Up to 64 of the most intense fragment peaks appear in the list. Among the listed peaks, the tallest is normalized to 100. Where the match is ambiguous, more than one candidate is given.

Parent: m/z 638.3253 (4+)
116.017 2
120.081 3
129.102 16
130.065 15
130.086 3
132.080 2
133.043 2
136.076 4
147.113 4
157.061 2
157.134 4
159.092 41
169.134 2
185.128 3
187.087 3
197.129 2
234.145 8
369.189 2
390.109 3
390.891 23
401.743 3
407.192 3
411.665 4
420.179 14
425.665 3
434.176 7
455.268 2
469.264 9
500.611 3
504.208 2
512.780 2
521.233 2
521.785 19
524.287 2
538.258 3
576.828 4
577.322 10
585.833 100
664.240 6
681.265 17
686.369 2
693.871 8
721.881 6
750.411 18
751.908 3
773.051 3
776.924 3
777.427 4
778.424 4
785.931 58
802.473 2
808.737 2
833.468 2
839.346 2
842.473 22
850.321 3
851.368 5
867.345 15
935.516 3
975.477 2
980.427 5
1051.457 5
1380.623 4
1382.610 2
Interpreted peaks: [(147.113, "y(1) +K"), (234.145, "y(2) +S"), (802.473, "y(7)"), (401.743, "y(7)(2+)"), (585.833, "y(10)(2+) +PRD"), (390.891, "y(10)(3+)"), (693.871, "y(12)(2+) +TD"), (750.411, "y(13)(2+) +L"), (500.611, "y(13)(3+)"), (785.931, "y(14)(2+) +A"), (524.287, "y(14)(3+)"), (842.473, "y(15)(2+) +L"), (935.516, "y(16)(2+) +W"), (407.192, "b(3) +KYD"), (521.233, "b(4) +N"), (681.265, "b(5) +C[Carbamidomethyl]"), (867.345, "b(6) +W"), (434.176, "b(6)(2+)"), (980.427, "b(7) +L"), (1051.457, "b(8) +A"), (1380.623, "b(11) +LTD"), (773.051, "b(19)(3+)"), (129.102, "y(1)-H2O"), (130.086, "y(1)-NH3"), (576.828, "y(10)-H2O(2+)"), (577.322, "y(10)-NH3(2+)"), (776.924, "y(14)-H2O(2+)"), (833.468, "y(15)-H2O(2+)"), (504.208, "b(4)-NH3"), (664.240, "b(5)-NH3"), (850.321, "b(6)-NH3"), (425.665, "b(6)-NH3(2+)"), (839.346, "a(6)"), (157.134, "int LA-CO"), (185.128, "int LA"), (369.189, "int DPR"), (390.109, "int DNC[Carbamidomethyl]"), (133.043, "C(cam) immonium"), (136.076, "Y immonium"), (159.092, "W immonium"), (777.427, "y(14)-H2O(2+)+i")]
Best hit: KYDNC[Carbamidomethyl]WLALTDPRDVARIESK - confident
Mods: carbamidomethylation on C5; Chemical formula: C111H176N32O35S; Calculated monoisotopic mass: 2549.2697 Da; Precursor error: +1.0 ppm; Explained intensity: 80%; Bonds covered: 11 of 20; Species: Homo sapiens; Neutral mass: 2549.272 Da; Order taken from the database: K1-D3, T10-D11, P12-D14, V15-E19

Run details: The origin of the sample is Homo sapiens. Experimental condition: method: Q Exactive, LC-MS/MS. Protein digestion was performed with trypsin. Precursor fragmentation: HCD.